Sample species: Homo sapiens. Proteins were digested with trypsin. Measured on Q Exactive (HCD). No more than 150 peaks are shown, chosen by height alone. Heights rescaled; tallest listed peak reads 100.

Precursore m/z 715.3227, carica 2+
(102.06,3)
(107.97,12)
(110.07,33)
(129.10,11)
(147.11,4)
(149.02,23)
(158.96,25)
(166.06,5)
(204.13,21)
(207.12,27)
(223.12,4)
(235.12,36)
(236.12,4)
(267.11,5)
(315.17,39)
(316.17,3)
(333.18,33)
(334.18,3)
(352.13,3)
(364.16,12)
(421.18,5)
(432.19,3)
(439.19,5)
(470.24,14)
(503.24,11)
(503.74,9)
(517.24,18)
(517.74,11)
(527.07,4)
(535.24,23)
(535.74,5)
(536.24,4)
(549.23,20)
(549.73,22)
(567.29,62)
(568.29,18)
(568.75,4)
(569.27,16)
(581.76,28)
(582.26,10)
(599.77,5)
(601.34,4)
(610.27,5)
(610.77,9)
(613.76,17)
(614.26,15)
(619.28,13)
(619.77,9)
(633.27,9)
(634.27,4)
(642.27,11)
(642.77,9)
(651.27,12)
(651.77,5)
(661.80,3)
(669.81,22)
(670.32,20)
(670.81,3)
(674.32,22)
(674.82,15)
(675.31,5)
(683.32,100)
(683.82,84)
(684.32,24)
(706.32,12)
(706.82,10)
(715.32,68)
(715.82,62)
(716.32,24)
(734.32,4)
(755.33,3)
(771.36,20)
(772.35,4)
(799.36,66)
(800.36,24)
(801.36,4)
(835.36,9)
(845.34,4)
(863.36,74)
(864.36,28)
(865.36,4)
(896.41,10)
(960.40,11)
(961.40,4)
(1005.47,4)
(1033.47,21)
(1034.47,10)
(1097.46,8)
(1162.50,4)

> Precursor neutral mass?
Subtract 1.00728 from the m/z and multiply the result by 2: 1428.631 Da.

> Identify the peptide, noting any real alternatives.
- M[Oxidation]REAETEPHEGK 0.99

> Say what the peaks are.
147.11 -> y1; 204.13 -> y2; 333.18 -> y3; 470.24 -> y4; 567.29 -> y5; 633.27 -> b5; 734.32 -> b6; 863.36 -> b7; 432.19 -> b7²⁺; 1097.46 -> b9; 613.76 -> b10²⁺; 642.27 -> b11²⁺; 129.10 -> y1-H2O; 315.17 -> y3-H2O; 670.32 -> b6-CH4SO; 799.36 -> b7-CH4SO; 845.34 -> b7-H2O; 896.41 -> b8-CH4SO; 1033.47 -> b9-CH4SO; 835.36 -> a7; 683.32 -> precursor-CH4SO²⁺; 706.32 -> precursor-H2O²⁺; 715.32 -> precursor²⁺; 364.16 -> EPH internal; 421.18 -> PHEG internal; 102.06 -> imm. E; 110.07 -> imm. H; 316.17 -> y3-H2O 13C; 334.18 -> y3 13C; 568.29 -> y5 13C; 614.26 -> b10²⁺ 13C; 634.27 -> b5 13C; 642.77 -> b11²⁺ 13C; 683.82 -> precursor-CH4SO²⁺ 13C; 684.32 -> precursor-CH4SO²⁺ 13C2; 706.82 -> precursor-H2O²⁺ 13C; 715.82 -> precursor²⁺ 13C; 716.32 -> precursor²⁺ 13C2; 800.36 -> b7-CH4SO 13C; 801.36 -> b7-CH4SO 13C2; 864.36 -> b7 13C; 865.36 -> b7 13C2; 1034.47 -> b9-CH4SO 13C

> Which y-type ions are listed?
y1, y2, y3, y4 and y5.

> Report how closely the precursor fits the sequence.
Theory gives m/z 715.3224; the error is then +0.4 ppm.

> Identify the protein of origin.
Protein BUD31 homolog (BUD31, P41223), residues 29 to 40.

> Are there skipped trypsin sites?
The count is 1, after R2.